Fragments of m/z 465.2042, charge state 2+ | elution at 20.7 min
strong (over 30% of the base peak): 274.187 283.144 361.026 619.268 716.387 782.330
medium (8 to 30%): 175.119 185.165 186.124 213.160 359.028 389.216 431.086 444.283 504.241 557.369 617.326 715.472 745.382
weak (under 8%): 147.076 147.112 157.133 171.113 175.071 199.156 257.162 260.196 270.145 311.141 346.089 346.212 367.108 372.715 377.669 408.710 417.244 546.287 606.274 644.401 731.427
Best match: FYDDDVR (0.99)
Modifications: none
Molecular formula: C41H56N10O15
Theoretical neutral mass: 928.3927 Da
Mass error: +1.3 ppm
Bond coverage: 6 of 6
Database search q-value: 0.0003
Identified fragments:
m/z 175.12: y1
m/z 274.19: y2
m/z 389.22: y3
m/z 504.24: y4
m/z 619.27: y5
m/z 782.33: y6
m/z 311.14: b2
m/z 257.16: y2-NH3
m/z 283.14: a2
m/z 346.09: int DDD

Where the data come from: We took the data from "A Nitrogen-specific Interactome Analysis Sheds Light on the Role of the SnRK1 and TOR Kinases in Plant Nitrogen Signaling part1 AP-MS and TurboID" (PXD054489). The sample was prepared from Arabidopsis thaliana. The sample: strain: PSB-D cell culture; material: cell suspension culture cells. enzyme=trypsin. Spectra were acquired on Q Exactive.